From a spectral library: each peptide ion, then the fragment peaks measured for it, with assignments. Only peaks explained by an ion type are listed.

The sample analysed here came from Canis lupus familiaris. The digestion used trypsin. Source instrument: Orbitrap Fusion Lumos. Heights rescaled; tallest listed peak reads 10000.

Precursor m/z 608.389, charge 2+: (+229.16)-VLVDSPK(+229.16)
<pre>
185.092: 144 (internal SP)
230.170: 9624 (whole tag)
301.244: 4265 (a1)
329.239: 6724 (b1)
376.276: 2859 (y1)
414.328: 629 (a2)
442.323: 5400 (b2)
473.329: 6211 (y2)
513.396: 453 (a3)
541.392: 2888 (b3)
542.351: 734 (y3-H2O)
560.361: 10000 (y3)
656.419: 8740 (b4)
657.371: 173 (y4-H2O)
675.388: 3394 (y4)
715.457: 534 (a5)
725.441: 237 (b5-H2O)
743.451: 2871 (b5)
756.446: 177 (y5-H2O)
774.457: 2913 (y5)
840.506: 181 (b6)
869.529: 276 (y6-H2O)
887.541: 4109 (y6)
</pre>
Confidence: secure